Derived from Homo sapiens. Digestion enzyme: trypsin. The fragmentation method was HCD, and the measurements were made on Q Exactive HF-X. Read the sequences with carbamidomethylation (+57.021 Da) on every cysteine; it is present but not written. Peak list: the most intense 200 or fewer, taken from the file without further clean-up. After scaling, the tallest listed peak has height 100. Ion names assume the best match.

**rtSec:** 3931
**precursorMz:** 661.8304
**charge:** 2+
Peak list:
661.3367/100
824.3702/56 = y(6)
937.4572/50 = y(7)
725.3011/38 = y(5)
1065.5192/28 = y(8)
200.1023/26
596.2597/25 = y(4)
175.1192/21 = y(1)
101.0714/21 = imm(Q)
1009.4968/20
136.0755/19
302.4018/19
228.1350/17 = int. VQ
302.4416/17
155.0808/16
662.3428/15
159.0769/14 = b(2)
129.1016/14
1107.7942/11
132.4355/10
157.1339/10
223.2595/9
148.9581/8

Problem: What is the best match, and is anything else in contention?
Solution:
- SAVQLVENFCR - almost certain, 99%

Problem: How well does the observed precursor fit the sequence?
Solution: Compared with the calculated m/z (661.8297), the error amounts to +1.0 ppm.

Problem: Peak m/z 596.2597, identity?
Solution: m/z 596.2597 = y(4); the last 4 residues (NFCR), charge 1+.

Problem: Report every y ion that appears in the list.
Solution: y1, y4, y5, y6, y7 and y8.